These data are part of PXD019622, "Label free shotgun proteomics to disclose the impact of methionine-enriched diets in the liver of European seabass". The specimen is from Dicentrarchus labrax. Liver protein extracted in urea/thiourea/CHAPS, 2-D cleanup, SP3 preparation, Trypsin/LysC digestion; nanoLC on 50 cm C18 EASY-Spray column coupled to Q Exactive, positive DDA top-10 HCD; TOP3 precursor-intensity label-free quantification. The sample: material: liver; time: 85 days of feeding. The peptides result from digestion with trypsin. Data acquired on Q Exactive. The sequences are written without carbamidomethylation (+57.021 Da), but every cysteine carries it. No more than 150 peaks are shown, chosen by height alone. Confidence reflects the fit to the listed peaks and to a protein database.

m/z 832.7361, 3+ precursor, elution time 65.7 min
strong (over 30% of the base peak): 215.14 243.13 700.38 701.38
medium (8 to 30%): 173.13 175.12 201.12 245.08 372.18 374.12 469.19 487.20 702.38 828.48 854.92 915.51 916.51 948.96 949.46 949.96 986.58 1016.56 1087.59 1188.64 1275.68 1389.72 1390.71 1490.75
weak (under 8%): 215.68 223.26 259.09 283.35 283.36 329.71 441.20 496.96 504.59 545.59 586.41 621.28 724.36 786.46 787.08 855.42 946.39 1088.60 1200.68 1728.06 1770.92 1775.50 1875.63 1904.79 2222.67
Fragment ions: internal-IS-CO = 173.13; y1 = 175.12; internal-IS = 201.12; a2 = 215.14; b2 = 243.13; internal-ED = 245.08; internal-EE = 259.09; b3 = 372.18; internal-EED = 374.12; b4-H2O = 469.19; b4 = 487.20; y6 = 700.38; y6 13C = 701.38; y7 = 828.48; y16 2+ = 854.92; y16 2+ 13C = 855.42; y8 = 915.51; y8 13C = 916.51; y18 2+ = 948.96; y18 2+ 13C = 949.46; y18 2+ 13C2 = 949.96; y9 = 1016.56; y10 = 1087.59; y10 13C = 1088.60; y11 = 1188.64; y12 = 1275.68; y13 = 1389.72; y14 = 1490.75
What it could be:
  LEEDISTSMTNSTATSKPPVTMR (confidence 99%)
Mods: none | Formula: C102H174N28O40S2 | Explained intensity: 75% | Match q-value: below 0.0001 | Source protein: Poly(rC) binding protein 2 (pcbp2, A0A8C4F4J9) | Location: 73-95 | Protein's organism: Dicentrarchus labrax | Observed mass: 2495.186 Da | Order not fixed by the main ion series: L1-E2, S6-T7, S8-M9, P18-M22